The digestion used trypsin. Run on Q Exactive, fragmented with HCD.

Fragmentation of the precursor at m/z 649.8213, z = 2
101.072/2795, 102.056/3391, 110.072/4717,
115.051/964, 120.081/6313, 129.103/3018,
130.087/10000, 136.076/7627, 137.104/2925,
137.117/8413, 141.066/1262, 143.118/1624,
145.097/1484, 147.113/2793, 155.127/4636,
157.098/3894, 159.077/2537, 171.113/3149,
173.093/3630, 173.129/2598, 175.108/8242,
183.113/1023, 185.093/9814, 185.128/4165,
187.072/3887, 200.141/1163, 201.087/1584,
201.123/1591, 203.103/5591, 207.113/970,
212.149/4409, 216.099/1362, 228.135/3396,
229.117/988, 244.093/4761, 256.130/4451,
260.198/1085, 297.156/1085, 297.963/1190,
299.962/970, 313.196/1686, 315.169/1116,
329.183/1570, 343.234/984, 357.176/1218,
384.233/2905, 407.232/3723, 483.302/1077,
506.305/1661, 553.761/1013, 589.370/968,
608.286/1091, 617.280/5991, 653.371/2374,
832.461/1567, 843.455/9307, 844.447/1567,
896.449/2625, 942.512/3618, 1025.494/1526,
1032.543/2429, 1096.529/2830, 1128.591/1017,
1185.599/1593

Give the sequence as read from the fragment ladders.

From precursor m/z 649.8213 and charge 2+, the neutral mass comes to 1297.628 Da.

The y ladder begins at 19.018 (water plus a proton) and is read from the C-terminus:
y1 147.113: +128.095 = K
y2 260.198: +113.085 = L/I
y3 407.232: +147.034 = M(+15.99)
y4 506.305: +99.073 = V
y5 653.371: +147.066 = F
y7 896.449: +243.078 = possibly D + Q, or E + N (order not shown)
y8 1025.494: +129.045 = E
y9 1096.529: +71.035 = A
What is left from the last y ion to MH+: 202.11 = a gap consistent with T + T

Together the steps give (202.11 Da)AE(243.078 Da)FVM[Oxidation]LK, with each open stretch written as its mass. Mass does not tell L from I, so L stands for either.

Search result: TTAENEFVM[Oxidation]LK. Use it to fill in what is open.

202.11 Da is TT, whose residues add up to 202.095.
243.078 Da is NE, whose residues add up to 243.086.
The whole peptide comes to 1297.622 Da, against 1297.628 measured.

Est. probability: 0.99
Annotated peaks:
130.09: y1-NH3
185.09: b2-H2O
175.11: a2
120.08: imm. F
203.10: b2
256.13: b3-H2O
407.23: y3
102.06: imm. E
129.10: y1-H2O
1096.53: y9
147.11: y1
896.45: y7
1032.54: y9-CH4SO
653.37: y5
506.31: y4
832.46: y7-CH4SO
1025.49: y8
260.20: y2
343.23: y3-CH4SO
589.37: y5-CH4SO